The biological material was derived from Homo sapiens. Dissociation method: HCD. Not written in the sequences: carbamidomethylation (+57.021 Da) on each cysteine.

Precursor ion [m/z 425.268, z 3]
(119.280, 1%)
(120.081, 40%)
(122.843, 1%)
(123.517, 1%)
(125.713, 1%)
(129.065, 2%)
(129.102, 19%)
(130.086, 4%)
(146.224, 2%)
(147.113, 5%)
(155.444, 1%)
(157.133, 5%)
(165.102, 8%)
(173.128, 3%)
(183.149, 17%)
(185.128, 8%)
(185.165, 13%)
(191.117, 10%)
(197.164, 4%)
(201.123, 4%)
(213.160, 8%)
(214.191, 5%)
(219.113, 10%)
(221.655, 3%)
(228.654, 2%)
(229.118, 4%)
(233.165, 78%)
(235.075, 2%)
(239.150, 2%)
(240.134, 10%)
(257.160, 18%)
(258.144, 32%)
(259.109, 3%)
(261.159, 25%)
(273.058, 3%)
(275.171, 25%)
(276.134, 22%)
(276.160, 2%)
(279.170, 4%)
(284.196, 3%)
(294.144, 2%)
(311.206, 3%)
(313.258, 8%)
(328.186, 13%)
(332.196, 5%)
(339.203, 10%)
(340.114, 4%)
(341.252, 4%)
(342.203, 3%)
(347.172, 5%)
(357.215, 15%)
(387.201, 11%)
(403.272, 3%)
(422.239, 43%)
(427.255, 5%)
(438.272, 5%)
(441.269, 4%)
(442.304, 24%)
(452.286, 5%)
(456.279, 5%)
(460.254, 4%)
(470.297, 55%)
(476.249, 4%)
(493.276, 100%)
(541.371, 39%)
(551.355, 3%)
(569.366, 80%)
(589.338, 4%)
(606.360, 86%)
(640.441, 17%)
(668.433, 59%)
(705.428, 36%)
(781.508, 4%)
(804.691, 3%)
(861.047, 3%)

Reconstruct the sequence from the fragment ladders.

A neutral mass of 1272.782 Da follows from the precursor at m/z 425.268 with charge 3+.

y ladder, starting at 19.018 for water plus a proton, read from the C-terminus:
y1 147.113: +128.095 = K
y2 275.171: +128.058 = Q
y3 422.239: +147.068 = F
y4 493.276: +71.037 = A
y5 606.360: +113.084 = L/I
y6 705.428: +99.068 = V
From the last y ion up to MH+: 568.36 = a gap (residues unknown)

b ions, from the N-terminus, starting at a proton (1.007):
b(n) 357.215: +356.208 = a gap (residues unknown)
b(n) 470.297: +113.082 = L/I
b(n) 569.366: +99.069 = V
b(n) 668.433: +99.067 = V

That gives [356.208]LVVLAFQK; these steps do not settle the rest. L stands for leucine or isoleucine, which have the same mass.

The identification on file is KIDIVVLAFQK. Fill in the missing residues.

356.208 Da is KID, whose residues add up to 356.206.
Calculated mass 1272.781 Da; observed 1272.782 Da.

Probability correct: 0.99
Interpreted peaks: y(1) = 147.11, y(2) = 275.17, y(3) = 422.24, y(4) = 493.28, y(5) = 606.36, y(6) = 705.43, b(3) = 357.22, b(4) = 470.30, b(5) = 569.37, b(6) = 668.43, y(1)-H2O = 129.10, y(1)-NH3 = 130.09, y(2)-H2O = 257.16, y(2)-NH3 = 258.14, y(4)-NH3 = 476.25, y(5)-NH3 = 589.34, b(3)-H2O = 339.20, b(4)-H2O = 452.29, b(5)-H2O = 551.36, a(2) = 214.19, a(4) = 442.30, a(5) = 541.37, a(6) = 640.44, LA-CO internal = 157.13, LA internal = 185.13, IV-CO internal = 185.17, AF-CO internal = 191.12, ID-CO internal = 201.12, IV internal = 213.16, AF internal = 219.11, ID internal = 229.12, FQ internal = 276.13, VLA internal = 284.20, DIV internal = 328.19, LAF internal = 332.20, IDI internal = 342.20, AFQ internal = 347.17, DIVV internal = 427.26, IDIV internal = 441.27, LAFQ internal = 460.25, F immonium = 120.08